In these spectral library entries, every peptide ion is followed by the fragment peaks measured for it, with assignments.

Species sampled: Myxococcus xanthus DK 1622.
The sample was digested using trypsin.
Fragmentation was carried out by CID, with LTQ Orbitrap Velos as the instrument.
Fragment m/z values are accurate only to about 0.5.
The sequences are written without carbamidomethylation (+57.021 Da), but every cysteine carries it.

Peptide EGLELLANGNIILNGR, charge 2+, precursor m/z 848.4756
peak 346.21 / 17 y3,
peak 411.27 / 12 b4-H2O,
peak 459.21 / 36 y4,
peak 524.20 / 20,
peak 572.29 / 45 y5,
peak 573.24 / 14 y5 isotope,
peak 575.48 / 11,
peak 610.50 / 14,
peak 618.33 / 13,
peak 627.52 / 12 a6,
peak 637.32 / 20,
peak 655.28 / 24,
peak 685.53 / 15 y6,
peak 699.49 / 13,
peak 715.07 / 11,
peak 726.57 / 21 b7,
peak 731.53 / 11,
peak 732.52 / 12,
peak 743.37 / 12,
peak 745.53 / 13,
peak 748.33 / 15,
peak 760.73 / 13,
peak 762.62 / 36,
peak 763.54 / 15,
peak 773.77 / 12,
peak 774.67 / 13,
peak 788.61 / 15,
peak 792.60 / 12,
peak 799.56 / 13 y7,
peak 804.31 / 25,
peak 805.55 / 13,
peak 813.48 / 14,
peak 818.49 / 16,
peak 820.43 / 17,
peak 823.40 / 21,
peak 826.39 / 12,
peak 829.61 / 17,
peak 830.42 / 73,
peak 831.38 / 60,
peak 839.08 / 24,
peak 856.58 / 12 y8,
peak 966.70 / 11,
peak 970.71 / 68 y9,
peak 971.71 / 25 y9 isotope,
peak 1024.58 / 11,
peak 1041.77 / 100 y10,
peak 1042.67 / 36 y10 isotope,
peak 1060.64 / 20,
peak 1061.80 / 14,
peak 1063.93 / 12,
peak 1086.77 / 14,
peak 1106.62 / 22,
peak 1107.76 / 23 b11-NH3,
peak 1108.53 / 12,
peak 1124.75 / 22 b11,
peak 1125.81 / 18 b11 isotope,
peak 1138.03 / 16,
peak 1154.81 / 51 y11,
peak 1155.60 / 16,
peak 1219.86 / 20 b12-H2O,
peak 1220.72 / 21,
peak 1237.70 / 27,
peak 1238.89 / 12,
peak 1267.93 / 22 y12
Match probability: 0.99

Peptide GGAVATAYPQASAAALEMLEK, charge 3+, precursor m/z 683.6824
peak 276.23 / 23 y2,
peak 341.04 / 24,
peak 356.28 / 14 b5,
peak 429.18 / 27,
peak 439.43 / 13,
peak 458.35 / 36,
peak 469.34 / 22,
peak 500.34 / 18 a7,
peak 520.39 / 31 y4,
peak 528.33 / 26 b7,
peak 529.31 / 13,
peak 552.25 / 24,
peak 553.58 / 34,
peak 555.47 / 19,
peak 564.48 / 31 b13-H2O++,
peak 568.64 / 23,
peak 569.35 / 20,
peak 570.46 / 33,
peak 572.96 / 17,
peak 577.41 / 19,
peak 583.17 / 22,
peak 584.28 / 15,
peak 585.37 / 15,
peak 598.84 / 14,
peak 599.65 / 18,
peak 600.30 / 16,
peak 608.78 / 41 b14++,
peak 609.59 / 17,
peak 610.56 / 15,
peak 627.37 / 20,
peak 635.29 / 16,
peak 639.91 / 28,
peak 644.41 / 44 b15++,
peak 648.55 / 15,
peak 649.37 / 58 y5,
peak 655.32 / 20,
peak 656.40 / 22,
peak 661.75 / 16,
peak 665.36 / 81,
peak 666.35 / 100,
peak 667.30 / 26,
peak 674.51 / 56,
peak 675.61 / 30,
peak 725.22 / 38,
peak 761.40 / 27 y14++,
peak 762.02 / 14,
peak 762.63 / 51 y6,
peak 763.61 / 15 y6 isotope,
peak 765.48 / 22 b17++,
peak 797.30 / 23 y15++,
peak 831.11 / 16 b18++,
peak 833.47 / 49 y7,
peak 834.62 / 17 y7 isotope,
peak 839.63 / 14,
peak 845.87 / 16,
peak 848.21 / 18,
peak 883.16 / 53 y17++,
peak 887.53 / 39 b19++,
peak 888.30 / 20,
peak 904.72 / 44 y8,
peak 924.64 / 19,
peak 951.90 / 15,
peak 952.56 / 16,
peak 1120.86 / 22
Match probability: 0.99

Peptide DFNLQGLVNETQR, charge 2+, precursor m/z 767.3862
peak 249.13 / 11,
peak 277.23 / 8,
peak 377.24 / 22 b3,
peak 404.22 / 18 y3,
peak 449.23 / 27,
peak 456.33 / 28,
peak 457.34 / 9,
peak 462.21 / 9 a4,
peak 490.22 / 26 b4,
peak 507.41 / 7,
peak 523.32 / 7,
peak 533.26 / 19 y4,
peak 542.78 / 11,
peak 555.38 / 27,
peak 556.33 / 8,
peak 592.32 / 9,
peak 601.31 / 15 b5-NH3,
peak 602.27 / 9,
peak 617.29 / 10,
peak 618.33 / 17 b5,
peak 620.33 / 11,
peak 636.31 / 14 y11++,
peak 647.37 / 80 y5,
peak 648.26 / 9 y5 isotope,
peak 652.27 / 10,
peak 658.44 / 13,
peak 670.48 / 22,
peak 671.38 / 12,
peak 675.22 / 11 b6,
peak 685.38 / 8,
peak 702.62 / 6,
peak 710.19 / 8 y12++,
peak 732.33 / 8,
peak 739.52 / 7,
peak 745.32 / 7,
peak 746.44 / 54 y6,
peak 747.43 / 7 y6 isotope,
peak 748.47 / 7,
peak 749.44 / 33,
peak 750.35 / 35,
peak 757.76 / 10,
peak 788.43 / 10 b7,
peak 859.54 / 19 y7,
peak 863.46 / 14,
peak 870.50 / 30 b8-NH3,
peak 871.64 / 6 b8-NH3 isotope,
peak 887.46 / 28 b8,
peak 888.60 / 9 b8 isotope,
peak 899.70 / 7,
peak 916.58 / 100 y8,
peak 917.52 / 26 y8 isotope,
peak 1001.73 / 10,
peak 1044.58 / 54 y9,
peak 1045.52 / 9 y9 isotope,
peak 1077.67 / 15,
peak 1078.71 / 9,
peak 1084.69 / 62,
peak 1085.65 / 24,
peak 1086.69 / 7,
peak 1130.61 / 13 b10,
peak 1157.69 / 8 y10,
peak 1231.83 / 10,
peak 1256.68 / 11,
peak 1257.74 / 9
Match probability: 0.99

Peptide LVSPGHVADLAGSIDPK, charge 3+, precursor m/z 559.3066
peak 185.30 / 7,
peak 213.08 / 8 b2,
peak 226.30 / 3,
peak 244.26 / 16 y2,
peak 245.37 / 4,
peak 300.20 / 5 b3,
peak 343.31 / 3,
peak 344.32 / 2,
peak 377.22 / 2,
peak 377.99 / 5,
peak 395.29 / 3,
peak 416.15 / 3,
peak 429.02 / 2,
peak 446.32 / 4,
peak 462.42 / 3,
peak 470.37 / 3,
peak 472.45 / 4 y4,
peak 473.34 / 2,
peak 474.28 / 3,
peak 481.59 / 4,
peak 495.57 / 3,
peak 502.59 / 2,
peak 514.47 / 2,
peak 515.46 / 2,
peak 516.72 / 3,
peak 521.69 / 3,
peak 522.47 / 4,
peak 523.54 / 2,
peak 524.47 / 6,
peak 531.02 / 14 b11++,
peak 532.17 / 4,
peak 541.32 / 11 y5-H2O,
peak 542.30 / 13 y5-NH3,
peak 543.19 / 5 y5-NH3 isotope,
peak 545.14 / 3,
peak 547.74 / 4,
peak 549.94 / 7,
peak 550.75 / 7,
peak 603.26 / 2,
peak 616.37 / 20 y6,
peak 617.51 / 5 y6 isotope,
peak 666.50 / 8,
peak 667.37 / 5,
peak 679.69 / 5,
peak 687.43 / 5 y7,
peak 688.89 / 7 y14++,
peak 689.57 / 3,
peak 690.31 / 3,
peak 707.97 / 6,
peak 716.21 / 3,
peak 716.92 / 10 b15++,
peak 717.53 / 12,
peak 723.42 / 2,
peak 724.37 / 2,
peak 732.69 / 100 y15++,
peak 733.59 / 8,
peak 736.98 / 2,
peak 745.58 / 2,
peak 746.54 / 3,
peak 790.49 / 2,
peak 866.79 / 3,
peak 961.85 / 3,
peak 962.65 / 2,
peak 1220.77 / 2
Match probability: 0.99

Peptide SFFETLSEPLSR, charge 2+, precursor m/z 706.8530
peak 389.20 / 10,
peak 421.25 / 10,
peak 442.39 / 7,
peak 472.33 / 47 y4,
peak 474.22 / 6,
peak 480.51 / 6,
peak 504.46 / 9,
peak 518.20 / 11,
peak 526.93 / 7,
peak 530.44 / 7,
peak 555.35 / 8,
peak 556.45 / 7,
peak 557.36 / 15,
peak 558.41 / 8,
peak 560.41 / 8,
peak 573.35 / 7,
peak 575.32 / 28,
peak 576.61 / 46,
peak 580.75 / 10,
peak 587.41 / 12,
peak 590.03 / 16 y10++,
peak 592.31 / 12,
peak 593.37 / 11,
peak 594.37 / 15 b5-H2O,
peak 601.40 / 23 y5,
peak 610.29 / 8,
peak 612.43 / 14 b5,
peak 613.49 / 8,
peak 614.41 / 11,
peak 617.44 / 8,
peak 631.47 / 17,
peak 632.42 / 9,
peak 634.57 / 8,
peak 648.67 / 7,
peak 654.64 / 10,
peak 661.41 / 11,
peak 662.40 / 13,
peak 663.41 / 13 y11++,
peak 668.74 / 6,
peak 672.40 / 9,
peak 675.24 / 11,
peak 676.63 / 7,
peak 678.44 / 18,
peak 679.39 / 12,
peak 684.16 / 16,
peak 688.45 / 100 y6,
peak 689.35 / 69,
peak 690.44 / 19,
peak 691.54 / 7,
peak 697.19 / 38,
peak 698.29 / 24,
peak 725.40 / 8 b6,
peak 794.56 / 6 b7-H2O,
peak 801.61 / 16 y7,
peak 812.50 / 7 b7,
peak 902.58 / 20 y8,
peak 905.46 / 8,
peak 923.49 / 13 b8-H2O,
peak 941.54 / 14 b8,
peak 991.69 / 22,
peak 992.64 / 13,
peak 1031.77 / 7,
peak 1151.62 / 17 b10,
peak 1152.78 / 8 b10 isotope
Match probability: 0.99

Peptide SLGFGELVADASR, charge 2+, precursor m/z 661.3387
peak 228.25 / 9,
peak 258.10 / 13 b3,
peak 333.18 / 15 y3,
peak 370.17 / 12,
peak 375.17 / 18,
peak 377.22 / 18 a4,
peak 410.25 / 16,
peak 418.30 / 11,
peak 448.25 / 52 y4,
peak 449.20 / 14 y4 isotope,
peak 457.06 / 17,
peak 478.23 / 19,
peak 489.44 / 10,
peak 496.26 / 10,
peak 504.44 / 12,
peak 519.29 / 100 y5,
peak 520.41 / 27 y5 isotope,
peak 530.26 / 29,
peak 532.71 / 18,
peak 546.29 / 19,
peak 547.32 / 15,
peak 548.31 / 10,
peak 555.78 / 10,
peak 561.53 / 48 y11++,
peak 573.31 / 25 b6-H2O,
peak 582.67 / 10,
peak 591.33 / 17 b6,
peak 599.34 / 12,
peak 603.42 / 14,
peak 616.37 / 10,
peak 617.31 / 17,
peak 618.38 / 80 y6,
peak 619.35 / 23 y6 isotope,
peak 625.33 / 17,
peak 626.41 / 10,
peak 627.41 / 16,
peak 633.38 / 26,
peak 634.39 / 20,
peak 639.51 / 11,
peak 643.40 / 86,
peak 644.37 / 66,
peak 645.42 / 38,
peak 652.53 / 39 p-H2O++,
peak 686.41 / 25 b7-H2O,
peak 704.44 / 15 b7,
peak 705.42 / 14,
peak 731.46 / 40 y7,
peak 732.60 / 16 y7 isotope,
peak 785.45 / 19 b8-H2O,
peak 786.70 / 13,
peak 803.52 / 34 b8,
peak 804.44 / 14 b8 isotope,
peak 814.03 / 13,
peak 856.50 / 12 b9-H2O,
peak 860.52 / 21 y8,
peak 862.77 / 22,
peak 874.51 / 19 b9,
peak 875.60 / 13 b9 isotope,
peak 878.56 / 10,
peak 912.55 / 11,
peak 917.58 / 77 y9,
peak 918.58 / 34 y9 isotope,
peak 1121.71 / 38 y11,
peak 1122.88 / 22 y11 isotope
Match probability: 0.99